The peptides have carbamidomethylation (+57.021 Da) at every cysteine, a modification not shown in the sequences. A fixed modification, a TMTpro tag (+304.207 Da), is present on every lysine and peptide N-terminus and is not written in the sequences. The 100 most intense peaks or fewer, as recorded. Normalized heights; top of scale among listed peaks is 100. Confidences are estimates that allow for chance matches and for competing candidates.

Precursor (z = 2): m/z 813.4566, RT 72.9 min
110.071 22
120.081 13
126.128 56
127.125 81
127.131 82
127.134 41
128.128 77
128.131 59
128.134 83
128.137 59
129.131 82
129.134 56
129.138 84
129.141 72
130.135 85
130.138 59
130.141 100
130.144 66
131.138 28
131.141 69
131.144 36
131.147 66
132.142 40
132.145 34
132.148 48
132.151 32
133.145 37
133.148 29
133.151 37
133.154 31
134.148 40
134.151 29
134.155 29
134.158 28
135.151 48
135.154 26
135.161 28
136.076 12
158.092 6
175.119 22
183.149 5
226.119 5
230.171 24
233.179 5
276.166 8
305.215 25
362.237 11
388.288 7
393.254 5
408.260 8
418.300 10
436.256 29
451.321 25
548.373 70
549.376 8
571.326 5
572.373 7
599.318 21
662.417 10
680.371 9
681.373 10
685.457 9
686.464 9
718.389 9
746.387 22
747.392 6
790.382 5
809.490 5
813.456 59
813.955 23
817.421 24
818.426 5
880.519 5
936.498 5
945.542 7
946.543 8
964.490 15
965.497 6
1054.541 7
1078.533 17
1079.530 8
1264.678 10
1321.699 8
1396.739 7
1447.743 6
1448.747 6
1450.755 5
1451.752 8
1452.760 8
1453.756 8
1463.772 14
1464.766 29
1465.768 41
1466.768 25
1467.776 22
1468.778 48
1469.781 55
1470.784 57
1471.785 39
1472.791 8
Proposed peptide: MYFAFNPK (0.99)
Formula: C66[13C]14H118N12[15N]4O17S
Calculated mass: 1624.8933 Da
Precursor error: +3.3 ppm
Bonds covered: 7 of 7
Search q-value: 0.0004
Organism: Homo sapiens
Order taken from the database: none
Explained peaks: 451.321 y1+, 548.373 y2+, 662.417 y3+, 809.490 y4+, 880.519 y5+, 436.256 b1+, 599.318 b2+, 746.387 b3+, 817.421 b4+, 964.490 b5+, 1078.533 b6+, 408.260 a1+, 571.326 a2+, 718.389 a3+, 936.498 a5+, 813.456 precursor++, 120.081 F immonium, 136.076 Y immonium, 305.215 intact tag, 126.128 reporter, 127.125 reporter, 127.131 reporter, 127.134 reporter, 128.128 reporter, 128.131 reporter, 128.134 reporter, 128.137 reporter, 129.131 reporter, 129.134 reporter, 129.138 reporter, 129.141 reporter, 130.135 reporter, 130.138 reporter, 130.141 reporter, 130.144 reporter, 131.138 reporter, 131.141 reporter, 131.144 reporter, 131.147 reporter, 132.142 reporter, 132.145 reporter, 132.148 reporter, 132.151 reporter, 133.145 reporter, 133.148 reporter, 133.151 reporter, 133.154 reporter, 134.148 reporter, 134.151 reporter, 134.155 reporter, 134.158 reporter, 135.151 reporter, 135.154 reporter, 135.161 reporter, 549.376 y2+ isotope, 747.392 b3+ isotope, 813.955 precursor++ isotope, 818.426 b4+ isotope, 965.497 b5+ isotope, 1079.530 b6+ isotope

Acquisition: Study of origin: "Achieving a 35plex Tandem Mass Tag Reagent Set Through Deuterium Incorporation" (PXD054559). The sample material stems from Homo sapiens. The sample: material: cells. Enzyme: trypsin. Fragmentation = HCD.